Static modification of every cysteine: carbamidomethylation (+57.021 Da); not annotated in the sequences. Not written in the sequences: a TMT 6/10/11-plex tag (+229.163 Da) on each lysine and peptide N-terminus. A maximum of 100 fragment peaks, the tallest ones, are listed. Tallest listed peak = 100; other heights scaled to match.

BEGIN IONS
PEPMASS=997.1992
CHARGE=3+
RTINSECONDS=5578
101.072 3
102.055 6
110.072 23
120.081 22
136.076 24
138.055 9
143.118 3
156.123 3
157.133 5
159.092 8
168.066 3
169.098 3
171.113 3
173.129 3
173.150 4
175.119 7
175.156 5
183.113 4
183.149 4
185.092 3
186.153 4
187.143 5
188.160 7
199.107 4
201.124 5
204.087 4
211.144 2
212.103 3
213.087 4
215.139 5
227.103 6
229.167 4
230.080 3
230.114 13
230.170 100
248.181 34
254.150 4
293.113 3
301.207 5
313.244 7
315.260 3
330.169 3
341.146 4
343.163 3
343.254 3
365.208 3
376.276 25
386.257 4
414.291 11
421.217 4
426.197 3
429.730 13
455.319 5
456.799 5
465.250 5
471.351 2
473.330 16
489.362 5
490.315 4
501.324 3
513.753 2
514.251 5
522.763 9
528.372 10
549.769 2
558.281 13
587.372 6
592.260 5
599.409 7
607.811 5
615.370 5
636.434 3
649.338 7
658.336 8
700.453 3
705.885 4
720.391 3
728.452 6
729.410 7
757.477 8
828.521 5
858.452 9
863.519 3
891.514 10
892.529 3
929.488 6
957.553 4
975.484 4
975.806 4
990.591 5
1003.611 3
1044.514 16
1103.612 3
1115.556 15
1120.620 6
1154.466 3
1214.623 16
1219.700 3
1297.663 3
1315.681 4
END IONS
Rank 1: AISNNEADAVTLDGGLVYEAGLKPN - 0.99
Mods: only the fixed ones
Formula: C125[13C]8H215N31[15N]2O44
Precursor error: -1.7 ppm
Explained intensity: 45%
Bonds covered: 19 of 24
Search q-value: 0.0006
Protein match: Serotransferrin (TF, Q29443)
Protein positions: 69-93
Neutral mass: 2988.576 Da
Termini: one end was not made by the enzyme
Order not shown by the fragments: L12-L16, P24-N25
Interpreted peaks:
102.055,E immonium
136.076,Y immonium
212.103,y2-H2O
213.087,y2-NH3
230.080,DGG internal
230.114,y2
230.170,whole tag
301.207,b1
330.169,TLD internal
343.163,LDGG internal
414.291,b2
473.330,a3
501.324,b3
528.372,GLK internal
587.372,y3
599.409,AGLK internal
615.370,b4
700.453,y4
729.410,b5
757.477,y5
828.521,y6
858.452,b6
929.488,b7
957.553,y7
1044.514,b8
1115.556,b9
1120.620,y8
1214.623,b10
1219.700,y9
1297.663,b11-H2O
1315.681,b11

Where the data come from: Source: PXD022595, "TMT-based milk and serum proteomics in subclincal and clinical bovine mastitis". Derived from Bos taurus. The sample: material: serum. The proteins underwent trypsin digestion. The peptides were measured on Q Exactive.